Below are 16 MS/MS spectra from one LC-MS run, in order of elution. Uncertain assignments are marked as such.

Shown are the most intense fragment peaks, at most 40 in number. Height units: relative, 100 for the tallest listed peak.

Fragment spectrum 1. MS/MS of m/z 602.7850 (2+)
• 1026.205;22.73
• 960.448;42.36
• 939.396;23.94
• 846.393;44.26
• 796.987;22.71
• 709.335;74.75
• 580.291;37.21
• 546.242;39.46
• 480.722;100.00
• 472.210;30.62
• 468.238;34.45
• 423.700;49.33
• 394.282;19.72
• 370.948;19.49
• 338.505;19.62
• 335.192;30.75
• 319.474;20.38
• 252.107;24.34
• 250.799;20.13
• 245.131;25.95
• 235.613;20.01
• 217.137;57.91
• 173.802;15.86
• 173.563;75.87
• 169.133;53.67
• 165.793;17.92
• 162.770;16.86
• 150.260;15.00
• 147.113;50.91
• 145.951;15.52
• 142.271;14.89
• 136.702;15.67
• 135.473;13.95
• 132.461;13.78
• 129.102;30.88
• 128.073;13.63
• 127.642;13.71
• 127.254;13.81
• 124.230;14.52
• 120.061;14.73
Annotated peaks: 147.113 y1; 335.192 y3; 580.291 y6; 709.335 y7; 846.393 y8; 423.700 y8(2+); 480.722 y9(2+); 546.242 y10(2+); 245.131 b2; 129.102 y1-18; 472.210 y9-17(2+); 939.396 b9-18; 217.137 a2; 252.107 int. NH
Proposed peptide: LMNHESSASTK (prob. 99%)
Monoisotopic mass: 1203.5554 Da; Precursor error: +0.1 ppm

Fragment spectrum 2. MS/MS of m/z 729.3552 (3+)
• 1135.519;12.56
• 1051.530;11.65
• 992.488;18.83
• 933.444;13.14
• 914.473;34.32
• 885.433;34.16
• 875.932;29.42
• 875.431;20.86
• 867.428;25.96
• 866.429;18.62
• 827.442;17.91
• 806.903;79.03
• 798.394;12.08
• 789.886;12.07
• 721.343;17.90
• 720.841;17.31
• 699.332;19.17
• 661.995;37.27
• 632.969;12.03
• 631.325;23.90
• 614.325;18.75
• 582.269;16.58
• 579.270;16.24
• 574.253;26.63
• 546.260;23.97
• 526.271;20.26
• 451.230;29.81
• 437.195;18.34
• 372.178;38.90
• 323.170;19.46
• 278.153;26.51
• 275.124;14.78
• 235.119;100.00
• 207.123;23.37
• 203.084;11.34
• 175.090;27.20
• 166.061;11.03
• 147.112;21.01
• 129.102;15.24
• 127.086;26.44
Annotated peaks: 147.112 y1; 278.153 y2; 631.325 y5; 827.442 y7; 914.473 y8; 1051.530 y9; 526.271 y9(2+); 806.903 y14(2+); 875.431 y15(2+); 992.488 y17(2+); 661.995 y17(3+); 203.084 b2; 437.195 b4; 574.253 b5; 1135.519 b10; 129.102 y1-18; 798.394 y14-17(2+); 866.429 y15-18(2+); 720.841 b13-18(2+); 175.090 a2; 546.260 a5; 207.123 int. PH-28; 235.119 int. PH; 275.124 int. HH; 323.170 int. PPQ; 372.178 int. PHH; 451.230 int. PPQQ; 582.269 int. PPQQM; 699.332 int. PQAQHH; 721.343 b13-18(2+)+i; 875.932 y15(2+)+i
Proposed peptide: AMPHHPQAQHHSVPPQQMK (prob. 99%)
Monoisotopic mass: 2185.0422 Da; Precursor error: +0.7 ppm

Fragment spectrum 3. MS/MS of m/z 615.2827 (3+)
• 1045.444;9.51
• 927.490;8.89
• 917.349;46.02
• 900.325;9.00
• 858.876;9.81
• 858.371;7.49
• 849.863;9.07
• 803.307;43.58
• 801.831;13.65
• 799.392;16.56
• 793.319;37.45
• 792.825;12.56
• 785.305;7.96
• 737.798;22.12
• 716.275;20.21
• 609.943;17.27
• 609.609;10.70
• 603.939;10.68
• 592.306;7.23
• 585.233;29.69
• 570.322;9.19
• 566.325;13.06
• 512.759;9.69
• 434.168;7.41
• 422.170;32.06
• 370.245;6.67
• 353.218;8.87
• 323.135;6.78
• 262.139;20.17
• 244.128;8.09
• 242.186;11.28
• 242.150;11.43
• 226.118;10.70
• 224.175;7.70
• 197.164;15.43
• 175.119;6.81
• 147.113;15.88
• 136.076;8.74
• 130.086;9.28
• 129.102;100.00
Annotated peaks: 147.113 y1; 262.139 y2; 422.170 y3; 585.233 y4; 716.275 y5; 803.307 y6; 917.349 y7; 1045.444 y8; 737.798 y12(2+); 801.831 y13(2+); 858.371 y14(2+); 242.186 b2; 370.245 b3; 570.322 b5; 799.392 b7; 927.490 b8; 129.102 y1-18; 130.086 y1-17; 244.128 y2-18; 900.325 y7-17; 792.825 y13-18(2+); 793.319 y13-17(2+); 849.863 y14-17(2+); 224.175 b2-18; 353.218 b3-17; 512.759 b9-17(2+); 609.609 parent-17(3+); 242.150 int. LQ; 136.076 imm(Y); 609.943 parent-17(3+)+i; 858.876 y14(2+)+i
Proposed peptide: KLQAENDKNSMYC(cam)DK (prob. 99%)
Monoisotopic mass: 1842.8240 Da; Precursor error: +1.2 ppm

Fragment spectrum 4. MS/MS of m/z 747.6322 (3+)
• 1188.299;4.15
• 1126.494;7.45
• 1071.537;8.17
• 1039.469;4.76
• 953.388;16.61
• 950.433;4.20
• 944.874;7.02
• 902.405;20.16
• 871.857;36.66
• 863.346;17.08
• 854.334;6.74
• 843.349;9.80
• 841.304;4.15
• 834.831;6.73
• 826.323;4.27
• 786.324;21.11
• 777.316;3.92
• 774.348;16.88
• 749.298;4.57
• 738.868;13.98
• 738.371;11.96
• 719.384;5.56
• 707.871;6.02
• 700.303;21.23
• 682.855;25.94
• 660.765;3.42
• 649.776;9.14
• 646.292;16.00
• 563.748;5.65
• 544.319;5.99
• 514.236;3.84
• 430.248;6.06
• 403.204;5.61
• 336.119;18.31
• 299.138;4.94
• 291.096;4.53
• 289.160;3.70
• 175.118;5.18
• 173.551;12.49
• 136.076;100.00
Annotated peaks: 175.118 y1; 289.160 y3; 403.204 y4; 646.292 y6; 774.348 y7; 902.405 y8; 1039.469 y9; 1126.494 y10; 563.748 y10(2+); 649.776 y12(2+); 700.303 y13(2+); 786.324 y15(2+); 843.349 y16(2+); 871.857 y17(2+); 953.388 y18(2+); 336.119 b3; 514.236 y5-18; 749.298 y14-17(2+); 777.316 y15-18(2+); 834.831 y16-17(2+); 863.346 y17-17(2+); 944.874 y18-17(2+); 136.076 imm(Y)
Proposed peptide: DGYYGNGDTGDSHQQNENGGR (prob. 99%)
Monoisotopic mass: 2239.8751 Da; Precursor error: -0.1 ppm

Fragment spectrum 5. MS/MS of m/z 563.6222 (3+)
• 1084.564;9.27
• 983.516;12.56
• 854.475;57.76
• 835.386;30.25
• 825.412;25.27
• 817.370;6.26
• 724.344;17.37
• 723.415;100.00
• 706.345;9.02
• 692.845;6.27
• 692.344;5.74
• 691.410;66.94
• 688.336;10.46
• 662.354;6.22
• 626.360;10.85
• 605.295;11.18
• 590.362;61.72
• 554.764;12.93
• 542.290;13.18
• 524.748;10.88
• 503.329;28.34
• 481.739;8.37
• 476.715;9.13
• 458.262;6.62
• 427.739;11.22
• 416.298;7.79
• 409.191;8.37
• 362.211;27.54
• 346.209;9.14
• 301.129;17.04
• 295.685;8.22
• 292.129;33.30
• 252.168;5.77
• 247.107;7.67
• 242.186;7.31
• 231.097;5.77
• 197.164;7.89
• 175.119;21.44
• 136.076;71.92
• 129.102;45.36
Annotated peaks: 175.119 y1; 416.298 y3; 503.329 y4; 252.168 y4(2+); 590.362 y5; 295.685 y5(2+); 691.410 y6; 346.209 y6(2+); 854.475 y7; 427.739 y7(2+); 983.516 y8; 1084.564 y9; 724.344 y12(2+); 242.186 b2; 458.262 b4; 605.295 b5; 706.345 b6; 835.386 b7; 692.344 y12-64(2+); 688.336 b6-18; 817.370 b7-18; 409.191 b7-18(2+); 542.290 parent-64(3+); 231.097 int. TE; 136.076 imm(Y); 692.845 y12-64(2+)+i
Proposed peptide: KLSEM(ox)TEYTSSLKR (prob. 99%)
Monoisotopic mass: 1687.8451 Da; Precursor error: -0.2 ppm

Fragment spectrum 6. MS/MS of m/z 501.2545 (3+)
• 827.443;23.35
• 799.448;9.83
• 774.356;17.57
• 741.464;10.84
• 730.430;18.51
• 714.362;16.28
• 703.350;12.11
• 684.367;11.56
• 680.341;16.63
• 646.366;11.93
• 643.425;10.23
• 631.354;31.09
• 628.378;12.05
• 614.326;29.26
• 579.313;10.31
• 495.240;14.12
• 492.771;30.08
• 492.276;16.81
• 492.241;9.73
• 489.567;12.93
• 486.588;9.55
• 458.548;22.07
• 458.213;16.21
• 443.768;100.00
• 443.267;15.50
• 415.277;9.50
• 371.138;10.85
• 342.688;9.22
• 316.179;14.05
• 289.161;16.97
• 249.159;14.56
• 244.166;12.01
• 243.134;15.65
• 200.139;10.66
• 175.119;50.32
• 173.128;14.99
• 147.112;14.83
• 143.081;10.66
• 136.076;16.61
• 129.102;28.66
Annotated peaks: 175.119 y1; 628.378 y5; 741.464 y6; 579.313 y10(2+); 680.341 y12(2+); 143.081 b2
Proposed peptide: AASDTDAELKPVER (prob. 90%)
Monoisotopic mass: 1500.7420 Da; Precursor error: -0.2 ppm

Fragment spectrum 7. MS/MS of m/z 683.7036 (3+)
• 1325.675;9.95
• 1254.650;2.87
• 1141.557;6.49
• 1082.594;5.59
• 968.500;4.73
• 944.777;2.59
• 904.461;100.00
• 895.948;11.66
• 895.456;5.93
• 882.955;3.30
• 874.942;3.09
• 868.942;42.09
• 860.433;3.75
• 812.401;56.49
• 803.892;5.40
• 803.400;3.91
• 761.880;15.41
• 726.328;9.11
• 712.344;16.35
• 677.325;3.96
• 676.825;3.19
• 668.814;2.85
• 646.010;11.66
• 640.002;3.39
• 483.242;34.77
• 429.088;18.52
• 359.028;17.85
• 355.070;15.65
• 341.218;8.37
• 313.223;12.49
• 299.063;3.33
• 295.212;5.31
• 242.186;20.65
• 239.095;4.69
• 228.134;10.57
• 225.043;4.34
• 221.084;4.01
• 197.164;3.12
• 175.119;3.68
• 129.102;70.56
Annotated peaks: 175.119 y1; 483.242 y4; 726.328 y6; 676.825 y11(2+); 712.344 y12(2+); 761.880 y13(2+); 812.401 y14(2+); 868.942 y15(2+); 904.461 y16(2+); 968.500 y17(2+); 646.010 y17(3+); 242.186 b2; 313.223 b3; 803.400 y14-18(2+); 803.892 y14-17(2+); 860.433 y15-17(2+); 895.456 y16-18(2+); 895.948 y16-17(2+); 295.212 b3-18; 677.325 y11(2+)+i
Proposed peptide: LKAITVANQIRDQDHNGR (prob. 99%)
Monoisotopic mass: 2048.0875 Da; Precursor error: +0.7 ppm

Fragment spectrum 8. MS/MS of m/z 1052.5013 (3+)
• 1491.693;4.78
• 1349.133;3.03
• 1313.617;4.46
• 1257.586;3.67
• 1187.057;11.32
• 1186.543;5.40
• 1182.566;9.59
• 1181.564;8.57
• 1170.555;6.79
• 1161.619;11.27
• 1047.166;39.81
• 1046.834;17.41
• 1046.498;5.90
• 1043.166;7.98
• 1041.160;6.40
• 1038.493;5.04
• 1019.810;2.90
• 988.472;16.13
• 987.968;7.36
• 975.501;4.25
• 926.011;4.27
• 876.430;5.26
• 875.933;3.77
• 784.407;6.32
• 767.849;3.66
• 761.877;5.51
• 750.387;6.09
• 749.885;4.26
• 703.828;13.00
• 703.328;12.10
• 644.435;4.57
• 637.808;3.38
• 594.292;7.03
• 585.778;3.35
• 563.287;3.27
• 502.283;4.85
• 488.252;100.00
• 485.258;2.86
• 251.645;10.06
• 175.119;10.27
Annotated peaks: 175.119 y1; 502.283 y4; 251.645 y4(2+); 975.501 y9; 488.252 y9(2+); 594.292 y11(2+); 637.808 y12(2+); 703.328 y13(2+); 767.849 y14(2+); 987.968 y18(2+); 1186.543 y22(2+); 784.407 b10; 1181.564 b14; 761.877 b17(2+); 875.933 b19(2+); 485.258 y4-17; 1170.555 y11-17; 585.778 y11-17(2+); 1257.586 y12-17; 1491.693 y30-17(2+); 1046.498 parent-18(3+); 1046.834 parent-17(3+); 703.828 y13(2+)+i; 876.430 b19(2+)+i; 988.472 y18(2+)+i; 1047.166 parent-17(3+)+i; 1182.566 b14+i
Proposed peptide: VGGTGAAGGRPGNEPMLVEMSPDGSSLENGRR (prob. 90%)
Monoisotopic mass: 3154.4884 Da; Precursor error: -2.0 ppm

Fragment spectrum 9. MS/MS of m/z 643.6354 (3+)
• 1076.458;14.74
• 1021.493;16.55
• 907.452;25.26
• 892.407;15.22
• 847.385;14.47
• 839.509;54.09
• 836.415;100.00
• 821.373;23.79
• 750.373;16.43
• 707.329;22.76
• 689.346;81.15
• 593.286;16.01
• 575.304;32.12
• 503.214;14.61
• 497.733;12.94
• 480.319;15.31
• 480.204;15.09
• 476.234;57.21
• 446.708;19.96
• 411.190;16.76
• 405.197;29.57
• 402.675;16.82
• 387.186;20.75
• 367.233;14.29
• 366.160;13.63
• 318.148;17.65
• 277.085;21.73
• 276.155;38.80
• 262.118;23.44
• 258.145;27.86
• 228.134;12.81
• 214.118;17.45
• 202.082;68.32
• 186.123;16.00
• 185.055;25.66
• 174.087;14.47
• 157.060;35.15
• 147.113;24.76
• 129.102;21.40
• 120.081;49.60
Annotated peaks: 147.113 y1; 276.155 y2; 405.197 y3; 476.234 y4; 575.304 y5; 689.346 y6; 836.415 y7; 907.452 y8; 1021.493 y9; 202.082 b2; 129.102 y1-18; 258.145 y2-18; 387.186 y3-18; 185.055 b2-17; 503.214 b9-17(2+); 1076.458 b10-17; 174.087 a2; 186.123 int. NV-28; 214.118 int. NV; 228.134 int. NL; 262.118 int. FN; 366.160 int. PMH; 480.204 int. NPMH; 593.286 int. PMHNL; 707.329 int. PMHNLN; 120.081 imm(F)
Proposed peptide: SNPMHNLNNAFNVAEEK (prob. 99%)
Monoisotopic mass: 1927.8847 Da; Precursor error: -0.1 ppm

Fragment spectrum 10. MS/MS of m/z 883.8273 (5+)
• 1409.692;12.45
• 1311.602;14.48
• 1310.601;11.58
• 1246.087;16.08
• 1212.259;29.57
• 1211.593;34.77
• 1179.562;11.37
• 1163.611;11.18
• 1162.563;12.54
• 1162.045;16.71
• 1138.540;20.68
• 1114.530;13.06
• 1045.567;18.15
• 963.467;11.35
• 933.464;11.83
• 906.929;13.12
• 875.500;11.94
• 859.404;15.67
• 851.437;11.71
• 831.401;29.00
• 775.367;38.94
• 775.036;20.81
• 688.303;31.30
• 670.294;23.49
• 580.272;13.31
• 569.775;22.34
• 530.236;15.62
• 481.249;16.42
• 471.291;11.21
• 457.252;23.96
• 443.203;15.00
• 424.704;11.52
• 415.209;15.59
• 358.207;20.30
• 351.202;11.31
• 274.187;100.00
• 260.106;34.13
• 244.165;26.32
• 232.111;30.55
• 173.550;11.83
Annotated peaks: 274.187 y2; 1138.540 y9; 569.775 y9(2+); 859.404 y14(2+); 1162.045 y19(2+); 775.036 y19(3+); 1246.087 y21(2+); 443.203 b4; 530.236 b5; 688.303 b7; 1311.602 b14; 670.294 b7-18; 415.209 a4; 580.272 int. PHHHA; 775.367 y19(3+)+i
Proposed peptide: ASFHSGTPPPFGGASHLYIPAPPHHHPHHHAPQQHQMDVR (prob. 60%)

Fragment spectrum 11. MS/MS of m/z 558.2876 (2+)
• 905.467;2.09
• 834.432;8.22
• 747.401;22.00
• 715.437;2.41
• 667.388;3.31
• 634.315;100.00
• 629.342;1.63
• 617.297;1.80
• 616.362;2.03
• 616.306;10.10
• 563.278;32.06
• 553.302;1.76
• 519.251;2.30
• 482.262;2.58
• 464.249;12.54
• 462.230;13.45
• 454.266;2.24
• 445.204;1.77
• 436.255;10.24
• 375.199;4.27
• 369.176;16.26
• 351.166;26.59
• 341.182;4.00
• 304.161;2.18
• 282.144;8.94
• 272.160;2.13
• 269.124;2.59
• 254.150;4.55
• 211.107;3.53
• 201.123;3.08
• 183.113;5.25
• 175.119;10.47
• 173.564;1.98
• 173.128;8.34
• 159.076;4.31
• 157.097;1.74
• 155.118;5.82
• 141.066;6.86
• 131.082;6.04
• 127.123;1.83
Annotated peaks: 175.119 y1; 304.161 y2; 375.199 y3; 462.230 y4; 563.278 y5; 634.315 y6; 747.401 y7; 834.432 y8; 905.467 y9; 211.107 b2; 282.144 b3; 369.176 b4; 482.262 b5; 553.302 b6; 445.204 y4-17; 616.306 y6-18; 351.166 b4-18; 464.249 b5-18; 183.113 a2; 254.150 a3; 341.182 a4; 454.266 a5; 131.082 int. AS-28; 141.066 int. AS-18; 159.076 int. AS; 173.128 int. SI-28; 201.123 int. SI; 272.160 int. ASI
Proposed peptide: (pyro)-QVASIATSAER (prob. 99%)
Monoisotopic mass: 1114.5619 Da; Precursor error: -1.1 ppm

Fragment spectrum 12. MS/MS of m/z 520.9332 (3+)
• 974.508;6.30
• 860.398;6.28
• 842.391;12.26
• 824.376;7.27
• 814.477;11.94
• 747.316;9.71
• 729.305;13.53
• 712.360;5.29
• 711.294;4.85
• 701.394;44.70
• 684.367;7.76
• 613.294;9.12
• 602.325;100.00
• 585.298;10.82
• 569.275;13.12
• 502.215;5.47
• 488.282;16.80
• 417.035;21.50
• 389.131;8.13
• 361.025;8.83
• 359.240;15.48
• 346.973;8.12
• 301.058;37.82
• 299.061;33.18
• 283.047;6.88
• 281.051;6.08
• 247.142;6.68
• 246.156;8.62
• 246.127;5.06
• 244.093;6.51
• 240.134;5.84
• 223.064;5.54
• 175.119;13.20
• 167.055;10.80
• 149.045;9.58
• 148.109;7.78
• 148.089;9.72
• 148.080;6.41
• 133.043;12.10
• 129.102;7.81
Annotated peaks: 175.119 y1; 246.156 y2; 359.240 y3; 488.282 y4; 602.325 y5; 701.394 y6; 814.477 y7; 974.508 y8; 747.316 b6; 860.398 b7; 585.298 y5-17; 684.367 y6-17; 240.134 b2-18; 569.275 b5-18; 729.305 b6-18; 842.391 b7-18; 244.093 int. NE; 389.131 int. PMC(cam); 502.215 int. PMC(cam)L; 133.043 imm(C(cam))
Proposed peptide: EKTPMC(cam)LVNELAR (prob. 99%)
Monoisotopic mass: 1559.7800 Da; Precursor error: -1.4 ppm

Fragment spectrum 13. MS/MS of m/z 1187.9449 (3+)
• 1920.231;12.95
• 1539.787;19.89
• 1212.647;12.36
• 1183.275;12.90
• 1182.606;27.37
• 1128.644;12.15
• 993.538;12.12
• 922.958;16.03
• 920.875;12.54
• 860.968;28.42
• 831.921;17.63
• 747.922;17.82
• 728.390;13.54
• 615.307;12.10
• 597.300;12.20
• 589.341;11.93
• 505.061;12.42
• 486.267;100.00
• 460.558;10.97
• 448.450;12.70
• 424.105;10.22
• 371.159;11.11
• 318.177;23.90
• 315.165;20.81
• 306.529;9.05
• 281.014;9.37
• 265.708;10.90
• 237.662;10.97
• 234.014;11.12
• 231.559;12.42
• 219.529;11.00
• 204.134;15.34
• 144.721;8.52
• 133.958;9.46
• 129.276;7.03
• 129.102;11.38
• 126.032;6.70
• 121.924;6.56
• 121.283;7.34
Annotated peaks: 204.134 y2; 318.177 y3; 486.267 y5; 615.307 y6; 728.390 y7; 315.165 b3; 129.102 y1-18; 597.300 y6-18
Proposed peptide: LSNLNSLHEWEDKLYPEPDKNIVVLEPANGK (prob. 60%)

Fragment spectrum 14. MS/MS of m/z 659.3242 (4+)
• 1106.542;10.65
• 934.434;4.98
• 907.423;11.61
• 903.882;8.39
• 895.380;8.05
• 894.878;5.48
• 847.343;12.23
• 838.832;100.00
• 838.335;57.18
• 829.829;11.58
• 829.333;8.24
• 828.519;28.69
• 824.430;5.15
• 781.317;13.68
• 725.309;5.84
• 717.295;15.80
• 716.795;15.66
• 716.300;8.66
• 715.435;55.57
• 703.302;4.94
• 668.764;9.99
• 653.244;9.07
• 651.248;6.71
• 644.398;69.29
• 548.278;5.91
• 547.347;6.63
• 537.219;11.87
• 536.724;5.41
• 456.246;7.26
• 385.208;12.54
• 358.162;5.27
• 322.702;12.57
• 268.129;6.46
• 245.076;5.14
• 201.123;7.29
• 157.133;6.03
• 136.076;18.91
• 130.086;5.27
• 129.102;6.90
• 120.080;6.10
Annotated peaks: 547.347 y5; 644.398 y6; 322.702 y6(2+); 715.435 y7; 828.519 y8; 668.764 b12(2+); 725.309 b13(2+); 847.343 b15(2+); 903.882 b16(2+); 129.102 y1-18; 130.086 y1-17; 536.724 b10-18(2+); 537.219 b10-17(2+); 716.300 b13-18(2+); 716.795 b13-17(2+); 781.317 b14-17(2+); 838.335 b15-18(2+); 838.832 b15-17(2+); 894.878 b16-18(2+); 201.123 int. TV; 245.076 int. ED; 358.162 int. DLE; 385.208 int. PSTV; 717.295 b13-17(2+)+i; 895.380 b16-18(2+)+i
Proposed peptide: QPDHSTHTGEMDLEDLIAPSTVIK (prob. 90%)
Monoisotopic mass: 2633.2643 Da; Precursor error: +1.3 ppm

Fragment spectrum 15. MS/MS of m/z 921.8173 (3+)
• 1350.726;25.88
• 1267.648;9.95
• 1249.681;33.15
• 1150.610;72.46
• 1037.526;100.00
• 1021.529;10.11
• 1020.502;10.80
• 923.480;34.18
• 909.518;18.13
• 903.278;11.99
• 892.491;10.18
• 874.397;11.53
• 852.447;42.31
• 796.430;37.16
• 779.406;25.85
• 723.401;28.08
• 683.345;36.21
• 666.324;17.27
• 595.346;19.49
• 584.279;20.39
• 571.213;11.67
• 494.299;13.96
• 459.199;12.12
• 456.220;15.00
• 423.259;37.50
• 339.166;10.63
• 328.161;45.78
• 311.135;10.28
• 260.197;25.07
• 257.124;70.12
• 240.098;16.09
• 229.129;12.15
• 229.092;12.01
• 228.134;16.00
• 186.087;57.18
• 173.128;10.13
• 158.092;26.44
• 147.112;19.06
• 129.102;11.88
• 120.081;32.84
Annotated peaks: 147.112 y1; 260.197 y2; 423.259 y3; 494.299 y4; 595.346 y5; 723.401 y6; 852.447 y7; 923.480 y8; 1037.526 y9; 1150.610 y10; 1249.681 y11; 1350.726 y12; 186.087 b2; 257.124 b3; 328.161 b4; 456.220 b5; 584.279 b6; 683.345 b7; 796.430 b8; 909.518 b9; 129.102 y1-18; 1020.502 y9-17; 240.098 b3-17; 311.135 b4-17; 666.324 b7-17; 779.406 b8-17; 892.491 b9-17; 1021.529 b10-17; 158.092 a2; 229.129 a3; 228.134 int. QV; 229.092 int. NN; 120.081 imm(F)
Proposed peptide: NAAAQQVLLENNFTVINAEQTAYLK (prob. 99%)
Monoisotopic mass: 2762.4239 Da; Precursor error: +2.2 ppm

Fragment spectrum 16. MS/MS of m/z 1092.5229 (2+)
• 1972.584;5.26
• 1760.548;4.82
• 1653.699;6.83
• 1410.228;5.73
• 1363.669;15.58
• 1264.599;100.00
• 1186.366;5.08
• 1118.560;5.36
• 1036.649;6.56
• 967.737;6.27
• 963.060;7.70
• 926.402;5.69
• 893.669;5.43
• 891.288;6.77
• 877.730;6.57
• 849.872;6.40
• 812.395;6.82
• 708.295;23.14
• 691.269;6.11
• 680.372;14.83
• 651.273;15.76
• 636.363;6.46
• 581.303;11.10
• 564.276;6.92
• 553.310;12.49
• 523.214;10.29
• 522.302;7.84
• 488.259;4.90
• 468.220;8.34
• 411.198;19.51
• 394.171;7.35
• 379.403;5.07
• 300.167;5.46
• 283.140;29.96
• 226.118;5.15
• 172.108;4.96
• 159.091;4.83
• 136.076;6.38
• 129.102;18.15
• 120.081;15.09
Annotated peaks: 522.302 y4; 926.402 y7; 1264.599 y10; 1363.669 y11; 523.214 b5; 651.273 b6; 708.295 b7; 691.269 b7-17; 226.118 int. PQ; 283.140 int. PGQ; 411.198 int. PGQQ; 468.220 int. PGQQG; 581.303 int. PGQQGI; 120.081 imm(F)
Proposed peptide: (pyro)-QEPGQQGIVPQLC(cam)EDLFSR (prob. 90%)
Monoisotopic mass: 2183.0317 Da; Precursor error: -0.2 ppm

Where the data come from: Enzyme used for proteolysis: trypsin. Acquired on Orbitrap Fusion.